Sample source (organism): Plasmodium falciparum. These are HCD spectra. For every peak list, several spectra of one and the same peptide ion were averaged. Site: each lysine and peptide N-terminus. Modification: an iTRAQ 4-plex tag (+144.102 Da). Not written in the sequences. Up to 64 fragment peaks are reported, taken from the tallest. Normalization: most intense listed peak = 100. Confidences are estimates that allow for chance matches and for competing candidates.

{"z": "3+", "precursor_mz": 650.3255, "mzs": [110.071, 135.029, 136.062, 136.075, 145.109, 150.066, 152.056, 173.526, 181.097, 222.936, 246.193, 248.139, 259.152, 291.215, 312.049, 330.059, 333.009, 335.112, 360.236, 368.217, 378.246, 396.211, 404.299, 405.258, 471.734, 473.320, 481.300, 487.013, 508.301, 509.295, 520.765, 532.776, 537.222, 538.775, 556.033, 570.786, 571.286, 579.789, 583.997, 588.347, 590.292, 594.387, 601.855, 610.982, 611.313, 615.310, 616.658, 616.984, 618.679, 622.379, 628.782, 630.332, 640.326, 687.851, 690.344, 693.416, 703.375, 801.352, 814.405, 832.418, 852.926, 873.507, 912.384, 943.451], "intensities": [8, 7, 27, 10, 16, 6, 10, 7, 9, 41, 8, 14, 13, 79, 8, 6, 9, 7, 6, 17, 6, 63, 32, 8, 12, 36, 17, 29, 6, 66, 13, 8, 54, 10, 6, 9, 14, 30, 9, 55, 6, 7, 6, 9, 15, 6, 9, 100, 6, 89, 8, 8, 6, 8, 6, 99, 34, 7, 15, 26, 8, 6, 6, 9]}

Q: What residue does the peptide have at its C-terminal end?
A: Residue: lysine (K).

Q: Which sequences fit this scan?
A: {"NHILAPTQEDDS[Phospho]IK": "99%"}

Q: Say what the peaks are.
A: {"immonium H": 110.07, "intact tag": 145.11, "b1": 259.15, "y1": 291.22, "a2": 368.22, "b2": 396.21, "y2": 404.30, "y3-H3PO4": 473.32, "a3": 481.30, "b3": 509.30, "y9-H3PO4++": 579.79, "y4-H3PO4": 588.35, "a4": 594.39, "y10-H3PO4++": 615.31, "b4": 622.38, "y9++": 628.78, "b5": 693.42, "y5-H3PO4": 703.38, "y5": 801.35, "y6-H3PO4": 832.42, "b7-H2O": 873.51, "y6-H2O": 912.38}

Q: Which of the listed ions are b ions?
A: b1, b2, b3, b4 and b5.

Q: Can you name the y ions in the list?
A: y1, y2, y5 and y9.

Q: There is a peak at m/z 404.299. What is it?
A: The peak at m/z 404.299 belongs to y2, i.e. the last 2 residues (IK), charge 1+.